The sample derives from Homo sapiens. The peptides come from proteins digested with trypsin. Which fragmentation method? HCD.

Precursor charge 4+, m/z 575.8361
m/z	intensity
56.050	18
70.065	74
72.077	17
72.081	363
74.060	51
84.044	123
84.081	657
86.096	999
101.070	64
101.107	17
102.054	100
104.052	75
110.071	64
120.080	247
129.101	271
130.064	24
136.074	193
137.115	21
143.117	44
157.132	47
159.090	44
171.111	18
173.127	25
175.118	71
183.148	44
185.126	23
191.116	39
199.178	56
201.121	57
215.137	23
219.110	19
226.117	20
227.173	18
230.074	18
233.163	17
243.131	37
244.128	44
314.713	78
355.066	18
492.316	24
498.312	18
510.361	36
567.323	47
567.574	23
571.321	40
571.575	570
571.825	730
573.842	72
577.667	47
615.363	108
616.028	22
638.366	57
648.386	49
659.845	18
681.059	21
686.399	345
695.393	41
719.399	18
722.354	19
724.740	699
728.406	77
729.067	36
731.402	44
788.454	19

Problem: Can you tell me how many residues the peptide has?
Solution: The peptide is 18 residues long.

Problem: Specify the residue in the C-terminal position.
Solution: R = arginine.

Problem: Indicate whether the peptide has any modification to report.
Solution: No, none to report.

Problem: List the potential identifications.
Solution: {"KDNVIRLWEYLLELLRAR": "99%"}

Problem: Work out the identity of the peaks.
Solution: y1 = 175.118 | y5 2+ = 314.713 | y8 2+ = 492.316 | y9 2+ = 573.842 | y10 2+ = 638.366 | y11 2+ = 731.402 | y13 3+ = 577.667 | y14 3+ = 615.363 | y15 3+ = 648.386 | y16 3+ = 686.399 | y17 3+ = 724.740 | b2 = 244.128 | y4-NH3 = 498.312 | b2-H2O = 226.117 | a1 = 101.107 | parent-H2O 4+ = 571.321 | parent-NH3 4+ = 571.575 | internal LL-CO = 199.178 | internal LE-CO = 215.137 | internal LL = 227.173 | internal DN = 230.074 | internal LE = 243.131 | imm. V = 72.081 | imm. E-H2O = 84.044 | imm. K-NH3 = 84.081 | imm. L/I = 86.096 | imm. E = 102.054 | imm. Y = 136.074 | imm. W = 159.090 | parent-NH3 4+ 13C = 571.825

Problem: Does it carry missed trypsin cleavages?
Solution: 3, C-terminal to K1, R6 and R16.

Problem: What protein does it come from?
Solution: Spectrin beta chain, non-erythrocytic 1 (SPTBN1, Q01082), residues 503 to 520.

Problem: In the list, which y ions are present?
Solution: y1, y5, y8, y9, y10, y11, y13, y14, y15, y16 and y17.

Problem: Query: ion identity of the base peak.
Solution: m/z 86.096 is assigned as imm. L/I, that is, the immonium ion of leucine or isoleucine.